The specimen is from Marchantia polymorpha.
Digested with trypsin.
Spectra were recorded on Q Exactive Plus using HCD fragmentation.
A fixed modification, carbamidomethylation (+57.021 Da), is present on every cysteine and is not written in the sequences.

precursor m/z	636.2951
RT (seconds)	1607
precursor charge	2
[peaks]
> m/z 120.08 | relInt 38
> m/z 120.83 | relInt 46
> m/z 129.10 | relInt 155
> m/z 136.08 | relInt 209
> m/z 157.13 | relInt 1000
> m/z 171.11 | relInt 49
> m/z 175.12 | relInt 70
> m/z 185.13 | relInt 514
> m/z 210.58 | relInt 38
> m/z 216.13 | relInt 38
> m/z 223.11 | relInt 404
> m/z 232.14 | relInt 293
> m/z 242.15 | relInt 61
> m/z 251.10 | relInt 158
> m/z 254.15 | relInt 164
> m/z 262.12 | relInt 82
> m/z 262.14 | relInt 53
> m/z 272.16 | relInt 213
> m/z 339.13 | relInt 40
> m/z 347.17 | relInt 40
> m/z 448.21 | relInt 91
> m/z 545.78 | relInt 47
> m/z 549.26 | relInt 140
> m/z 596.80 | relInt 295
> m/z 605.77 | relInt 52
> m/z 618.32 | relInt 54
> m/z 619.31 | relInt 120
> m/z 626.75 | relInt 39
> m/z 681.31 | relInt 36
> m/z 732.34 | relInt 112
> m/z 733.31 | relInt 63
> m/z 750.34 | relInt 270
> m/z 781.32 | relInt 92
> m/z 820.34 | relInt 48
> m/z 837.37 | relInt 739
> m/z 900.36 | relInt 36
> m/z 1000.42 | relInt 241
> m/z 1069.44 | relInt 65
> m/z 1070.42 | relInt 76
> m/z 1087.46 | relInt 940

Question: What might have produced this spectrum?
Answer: AISYSNSTTDGR (confident, 99%)

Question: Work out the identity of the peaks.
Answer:
- 136.08: immonium Y
- 157.13: a2
- 175.12: y1
- 185.13: b2
- 223.11: int. SY-CO
- 232.14: y2
- 251.10: int. SY
- 254.15: b3-H2O
- 272.16: b3
- 347.17: y3
- 448.21: y4
- 549.26: y5
- 733.31: y7-NH3
- 750.34: y7
- 820.34: y8-NH3
- 837.37: y8
- 1000.42: y9
- 1069.44: y10-H2O
- 1087.46: y10